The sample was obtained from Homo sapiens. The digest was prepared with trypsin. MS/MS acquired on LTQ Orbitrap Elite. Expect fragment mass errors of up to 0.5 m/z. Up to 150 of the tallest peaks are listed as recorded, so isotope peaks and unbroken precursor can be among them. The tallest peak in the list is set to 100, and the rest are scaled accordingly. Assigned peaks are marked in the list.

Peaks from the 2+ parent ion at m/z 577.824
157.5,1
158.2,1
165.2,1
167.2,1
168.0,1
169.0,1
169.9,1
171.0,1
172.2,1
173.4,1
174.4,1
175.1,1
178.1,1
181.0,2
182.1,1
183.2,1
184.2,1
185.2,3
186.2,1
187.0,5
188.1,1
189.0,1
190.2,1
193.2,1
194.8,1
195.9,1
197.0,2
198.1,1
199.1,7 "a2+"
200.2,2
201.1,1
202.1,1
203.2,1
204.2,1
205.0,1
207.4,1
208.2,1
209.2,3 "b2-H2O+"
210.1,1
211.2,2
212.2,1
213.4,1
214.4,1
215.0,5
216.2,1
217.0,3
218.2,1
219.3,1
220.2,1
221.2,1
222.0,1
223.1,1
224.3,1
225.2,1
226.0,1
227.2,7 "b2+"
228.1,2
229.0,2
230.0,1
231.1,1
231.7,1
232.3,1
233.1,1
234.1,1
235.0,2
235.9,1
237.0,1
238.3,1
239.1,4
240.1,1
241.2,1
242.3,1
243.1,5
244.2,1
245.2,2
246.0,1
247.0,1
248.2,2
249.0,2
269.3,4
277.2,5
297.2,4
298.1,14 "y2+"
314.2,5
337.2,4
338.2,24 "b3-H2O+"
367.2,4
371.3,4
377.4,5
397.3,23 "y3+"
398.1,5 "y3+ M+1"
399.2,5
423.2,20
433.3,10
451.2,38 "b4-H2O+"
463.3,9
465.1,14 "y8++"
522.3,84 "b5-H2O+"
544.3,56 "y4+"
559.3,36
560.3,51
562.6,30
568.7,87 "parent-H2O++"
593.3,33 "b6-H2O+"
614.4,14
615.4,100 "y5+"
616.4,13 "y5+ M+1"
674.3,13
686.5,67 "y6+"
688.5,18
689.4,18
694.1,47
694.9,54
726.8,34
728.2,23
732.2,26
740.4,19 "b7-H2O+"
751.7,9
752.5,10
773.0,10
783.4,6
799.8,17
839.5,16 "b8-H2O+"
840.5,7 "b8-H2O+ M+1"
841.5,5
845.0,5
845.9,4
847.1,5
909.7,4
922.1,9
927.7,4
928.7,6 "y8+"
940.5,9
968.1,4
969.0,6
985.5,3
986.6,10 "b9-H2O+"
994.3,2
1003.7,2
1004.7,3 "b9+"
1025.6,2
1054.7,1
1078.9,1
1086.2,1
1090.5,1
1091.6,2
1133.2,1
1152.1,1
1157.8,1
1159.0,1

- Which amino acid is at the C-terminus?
  K, lysine.

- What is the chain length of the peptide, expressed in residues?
  Number of residues: 10.

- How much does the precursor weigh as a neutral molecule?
  A neutral mass of 1153.633 Da follows from (m/z − 1.00728) × 2.

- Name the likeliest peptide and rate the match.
  EPELAAFVFK[+4.0251]
Estimated confidence: 0.99
Other candidates: none

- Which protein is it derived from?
  Rho guanine nucleotide exchange factor TIAM1 (TIAM1, Q13009), residues 1288 to 1297.

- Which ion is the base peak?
  The ion at m/z 615.4 is y5+, corresponding to the last 5 residues (AFVFK), charge 1+.

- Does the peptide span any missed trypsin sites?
  Zero.

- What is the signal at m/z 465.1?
  You are looking at y8++ at m/z 465.1, which corresponds to the last 8 residues (ELAAFVFK), charge 2+.